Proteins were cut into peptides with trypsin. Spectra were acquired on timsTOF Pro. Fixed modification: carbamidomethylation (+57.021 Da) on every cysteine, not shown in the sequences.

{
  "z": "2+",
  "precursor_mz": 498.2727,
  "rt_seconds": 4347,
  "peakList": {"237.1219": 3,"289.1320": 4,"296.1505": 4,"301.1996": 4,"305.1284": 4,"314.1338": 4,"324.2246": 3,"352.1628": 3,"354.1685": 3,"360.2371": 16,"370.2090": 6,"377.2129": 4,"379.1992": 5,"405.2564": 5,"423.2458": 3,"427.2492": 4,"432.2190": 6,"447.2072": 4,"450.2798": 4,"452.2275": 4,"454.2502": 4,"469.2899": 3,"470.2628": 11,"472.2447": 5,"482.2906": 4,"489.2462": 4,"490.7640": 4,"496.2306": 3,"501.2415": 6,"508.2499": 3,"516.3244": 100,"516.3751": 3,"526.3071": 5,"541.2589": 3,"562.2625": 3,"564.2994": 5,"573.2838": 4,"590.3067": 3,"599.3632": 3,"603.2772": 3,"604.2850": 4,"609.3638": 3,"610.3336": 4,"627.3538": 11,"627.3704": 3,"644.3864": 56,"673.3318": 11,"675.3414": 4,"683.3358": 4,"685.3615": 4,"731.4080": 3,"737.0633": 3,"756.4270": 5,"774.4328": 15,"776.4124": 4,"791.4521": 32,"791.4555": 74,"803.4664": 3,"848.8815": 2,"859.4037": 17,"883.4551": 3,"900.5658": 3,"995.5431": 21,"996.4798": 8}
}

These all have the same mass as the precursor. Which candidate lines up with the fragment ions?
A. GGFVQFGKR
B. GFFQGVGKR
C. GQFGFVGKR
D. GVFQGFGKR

Result: B, GFFQGVGKR. Totals of matched b and y ions: 2 for A, 5 for B, 1 for C and 3 for D.

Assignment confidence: 0.95
Fragment matches: 360.2371 [y3]; 516.3244 [y5]; 644.3864 [y6]; 791.4521 [y7]; 352.1628 [b3]; 627.3538 [y6-NH3]; 774.4328 [y7-NH3]; 995.5431 [precursor]